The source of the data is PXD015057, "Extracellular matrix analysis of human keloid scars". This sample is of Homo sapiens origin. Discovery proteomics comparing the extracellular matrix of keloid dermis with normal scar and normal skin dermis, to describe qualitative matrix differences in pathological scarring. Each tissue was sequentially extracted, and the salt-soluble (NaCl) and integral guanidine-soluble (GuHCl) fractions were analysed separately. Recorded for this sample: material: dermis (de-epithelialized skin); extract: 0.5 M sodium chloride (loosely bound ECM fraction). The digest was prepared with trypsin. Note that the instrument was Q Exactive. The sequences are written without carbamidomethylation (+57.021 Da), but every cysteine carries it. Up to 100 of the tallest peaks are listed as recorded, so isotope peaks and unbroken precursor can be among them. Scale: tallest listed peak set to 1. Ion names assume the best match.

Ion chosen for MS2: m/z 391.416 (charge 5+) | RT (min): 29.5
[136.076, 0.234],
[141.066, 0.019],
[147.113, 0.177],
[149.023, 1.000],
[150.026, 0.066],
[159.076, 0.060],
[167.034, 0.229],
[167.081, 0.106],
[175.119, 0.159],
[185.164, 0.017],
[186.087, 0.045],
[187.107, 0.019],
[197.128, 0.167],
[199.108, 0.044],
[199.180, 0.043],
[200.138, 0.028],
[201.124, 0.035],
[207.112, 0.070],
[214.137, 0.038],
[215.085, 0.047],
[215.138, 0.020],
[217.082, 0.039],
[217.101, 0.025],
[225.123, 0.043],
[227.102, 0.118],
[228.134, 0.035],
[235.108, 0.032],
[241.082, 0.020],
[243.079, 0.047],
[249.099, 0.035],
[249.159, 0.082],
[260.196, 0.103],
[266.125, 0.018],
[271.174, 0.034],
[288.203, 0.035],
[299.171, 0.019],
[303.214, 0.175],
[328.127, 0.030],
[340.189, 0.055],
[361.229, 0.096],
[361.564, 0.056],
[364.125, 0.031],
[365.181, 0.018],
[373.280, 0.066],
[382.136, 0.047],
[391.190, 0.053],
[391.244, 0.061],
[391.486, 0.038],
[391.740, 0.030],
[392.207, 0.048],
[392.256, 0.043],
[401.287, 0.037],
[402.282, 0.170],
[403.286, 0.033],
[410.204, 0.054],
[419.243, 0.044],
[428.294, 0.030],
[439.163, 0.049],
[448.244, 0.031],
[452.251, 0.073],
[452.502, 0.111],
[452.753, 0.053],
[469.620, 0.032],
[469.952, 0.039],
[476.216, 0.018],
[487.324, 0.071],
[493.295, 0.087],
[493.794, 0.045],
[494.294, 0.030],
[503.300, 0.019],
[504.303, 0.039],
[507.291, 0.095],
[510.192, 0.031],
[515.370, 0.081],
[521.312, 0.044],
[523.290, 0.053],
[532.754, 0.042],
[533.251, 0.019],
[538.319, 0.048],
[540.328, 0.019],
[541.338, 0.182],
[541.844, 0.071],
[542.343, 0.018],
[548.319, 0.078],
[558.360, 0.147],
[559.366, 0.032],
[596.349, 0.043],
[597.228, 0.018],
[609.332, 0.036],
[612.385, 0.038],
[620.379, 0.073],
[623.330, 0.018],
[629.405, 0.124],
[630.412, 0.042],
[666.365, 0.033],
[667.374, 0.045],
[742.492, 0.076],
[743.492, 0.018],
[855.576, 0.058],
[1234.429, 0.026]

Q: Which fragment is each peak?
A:
175.12  y1
303.21  y2
402.28  y3
515.37  y4
629.41  y5
742.49  y6
855.58  y7
428.29  y7++
541.34  y9++
361.23  y9+++
521.31  y13+++
612.39  y5-NH3
476.22  b8-H2O++
235.11  a2
340.19  internal-PEI
364.13  internal-DEH-H2O
382.14  internal-DEH
510.19  internal-DEHQ
361.56  y9+++ M+1
403.29  y3 M+1
541.84  y9++ M+1
542.34  y9++ M+2
630.41  y5 M+1
743.49  y6 M+1

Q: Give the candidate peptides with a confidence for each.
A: FDEHQSKPEILNLVKR
Assignment confidence: near certain
Other possibilities: nothing close